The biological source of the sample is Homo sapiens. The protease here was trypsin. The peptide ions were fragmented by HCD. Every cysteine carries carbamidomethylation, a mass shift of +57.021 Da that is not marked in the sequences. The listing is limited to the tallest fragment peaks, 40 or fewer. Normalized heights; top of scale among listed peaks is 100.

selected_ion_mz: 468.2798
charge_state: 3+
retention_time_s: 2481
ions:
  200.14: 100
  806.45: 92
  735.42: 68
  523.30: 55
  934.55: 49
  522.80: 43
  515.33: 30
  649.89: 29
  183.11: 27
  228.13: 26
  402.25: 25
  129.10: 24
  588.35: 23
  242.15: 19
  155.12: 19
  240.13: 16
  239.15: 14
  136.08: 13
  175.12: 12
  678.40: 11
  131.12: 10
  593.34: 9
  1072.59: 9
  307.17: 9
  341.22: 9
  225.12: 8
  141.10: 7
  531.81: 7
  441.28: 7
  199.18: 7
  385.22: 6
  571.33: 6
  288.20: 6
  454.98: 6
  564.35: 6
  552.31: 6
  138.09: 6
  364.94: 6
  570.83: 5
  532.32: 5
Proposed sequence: NLIQKAGYLNLR
Estimated probability: 99%
Runners-up: none close
PTMs: none | Molecular formula: C63H107N19O17 | Precursor mass error: +5.9 ppm | Protein: DCC-interacting protein 13-beta (APPL2, Q8NEU8) | Position in protein: 276-287 | Order not fixed by the main ion series: N1-L2
Annotation: 136.08 is Imm-Y | 175.12 is y1 | 200.14 is a2 | 228.13 is b2 | 242.15 is internal-IQ | 288.20 is y2 | 341.22 is b3 | 385.22 is y3-17 | 402.25 is y3 | 441.28 is internal-IQKA | 515.33 is y4 | 523.30 is y9-17^2 | 531.81 is y9^2 | 588.35 is y10^2 | 678.40 is y5 | 735.42 is y6 | 806.45 is y7 | 934.55 is y8